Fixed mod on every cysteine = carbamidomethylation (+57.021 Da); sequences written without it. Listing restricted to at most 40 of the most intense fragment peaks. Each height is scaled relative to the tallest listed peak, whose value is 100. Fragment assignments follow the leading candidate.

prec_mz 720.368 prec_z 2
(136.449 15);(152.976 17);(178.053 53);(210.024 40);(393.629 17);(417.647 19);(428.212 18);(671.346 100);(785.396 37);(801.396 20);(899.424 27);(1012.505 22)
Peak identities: 428.212 -> b(4), 671.346 -> y(7), 785.396 -> y(8), 899.424 -> y(9), 1012.505 -> y(10)
Top hit: INEALNNPPTSGGR
P(correct): 90%
Other possibilities: nothing close
Modified residues: none
Elemental formula: C59H98N20O22

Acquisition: Proteins were subjected to digestion with trypsin. Note that the data were acquired on Q Exactive with HCD fragmentation.